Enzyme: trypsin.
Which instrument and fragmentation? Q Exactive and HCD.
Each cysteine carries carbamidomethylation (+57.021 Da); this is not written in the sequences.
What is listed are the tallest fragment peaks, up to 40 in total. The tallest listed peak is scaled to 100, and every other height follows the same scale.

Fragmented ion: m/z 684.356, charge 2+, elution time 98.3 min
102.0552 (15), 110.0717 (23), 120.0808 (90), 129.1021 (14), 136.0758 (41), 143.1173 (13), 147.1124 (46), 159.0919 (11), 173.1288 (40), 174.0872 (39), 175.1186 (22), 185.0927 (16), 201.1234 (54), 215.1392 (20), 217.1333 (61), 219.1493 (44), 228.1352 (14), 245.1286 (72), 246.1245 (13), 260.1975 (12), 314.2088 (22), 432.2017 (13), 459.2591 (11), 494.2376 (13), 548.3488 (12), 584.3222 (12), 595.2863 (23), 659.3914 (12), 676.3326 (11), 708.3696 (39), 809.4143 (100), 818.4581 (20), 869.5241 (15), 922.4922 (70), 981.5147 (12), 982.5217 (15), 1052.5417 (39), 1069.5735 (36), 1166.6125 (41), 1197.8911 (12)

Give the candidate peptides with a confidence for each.
NSPFLTITSMTR (99%)

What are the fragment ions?
ion	m/z
y1	175.1186
y4	494.2376
y5	595.2863
y6	708.3696
y7	809.4143
y8	922.4922
y9	1069.5735
y10	1166.6125
y9-NH3	1052.5417
a2	174.0872
int. SP	185.0927
int. LT	215.1392
int. PF-CO	217.1333
int. PF	245.1286
int. PFLT	459.2591
F immonium	120.0808

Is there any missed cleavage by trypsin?
None were missed.

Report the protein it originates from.
Dolichyl-diphosphooligosaccharide--protein glycosyltransferase subunit 1 (Rpn1, Q91YQ5), residues 222 to 233.

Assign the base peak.
Identity of m/z 809.4143: y7 - the last 7 residues (TITSMTR), charge 1+.

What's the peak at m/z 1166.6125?
m/z 1166.6125 represents y10, namely the last 10 residues (PFLTITSMTR), charge 1+.